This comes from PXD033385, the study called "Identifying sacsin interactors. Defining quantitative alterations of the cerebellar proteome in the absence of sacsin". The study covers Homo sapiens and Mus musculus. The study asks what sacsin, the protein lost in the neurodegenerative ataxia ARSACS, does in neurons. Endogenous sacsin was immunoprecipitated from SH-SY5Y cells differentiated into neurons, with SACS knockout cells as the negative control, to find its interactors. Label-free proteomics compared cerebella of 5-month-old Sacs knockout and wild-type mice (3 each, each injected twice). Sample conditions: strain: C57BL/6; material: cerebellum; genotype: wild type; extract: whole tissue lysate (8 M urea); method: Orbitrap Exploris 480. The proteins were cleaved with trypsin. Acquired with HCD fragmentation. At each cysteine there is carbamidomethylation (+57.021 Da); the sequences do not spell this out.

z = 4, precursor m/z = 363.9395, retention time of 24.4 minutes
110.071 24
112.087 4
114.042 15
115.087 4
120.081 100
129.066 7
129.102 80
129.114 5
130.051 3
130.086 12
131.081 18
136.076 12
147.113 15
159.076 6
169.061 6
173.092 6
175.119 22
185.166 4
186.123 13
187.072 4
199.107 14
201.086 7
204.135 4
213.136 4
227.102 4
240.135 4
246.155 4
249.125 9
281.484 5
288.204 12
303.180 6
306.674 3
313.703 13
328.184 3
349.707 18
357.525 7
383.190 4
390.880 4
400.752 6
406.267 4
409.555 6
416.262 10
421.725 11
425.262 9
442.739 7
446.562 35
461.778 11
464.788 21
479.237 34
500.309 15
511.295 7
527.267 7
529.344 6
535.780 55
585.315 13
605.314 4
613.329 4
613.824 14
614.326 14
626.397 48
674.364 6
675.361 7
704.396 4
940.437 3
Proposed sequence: PEGVIDRCTHIR
Probability: 99%
Close rivals: none found
Molecular formula: C60H101N21O19S | Calculated mass: 1451.7303 Da | Mass error: -1.0 ppm | Explained intensity: 33% | Cleavages seen: 8 of 11 | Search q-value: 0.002 | Precursor neutral mass: 1451.729 Da | Order not fixed by the main ion series: P1-E2, R7-T9
Peak annotations: 535.780 = y8^2; 479.237 = y7^2; 110.071 = Imm-H; 175.119 = y1; 614.326 = y10^2 isotope; 613.824 = y10^2; 199.107 = a2; 585.315 = y9^2; 288.204 = y2; 421.725 = y6^2; 425.262 = y3; 357.525 = y8^3; 527.267 = y8-17^2; 409.555 = y10^3; 281.484 = y6^3; 129.114 = Imm-R; 605.314 = y10-17^2; 213.136 = y3^2; 227.102 = b2; 112.087 = Imm-R-17; 383.190 = b4; 940.437 = y7-17; 328.184 = internal-VID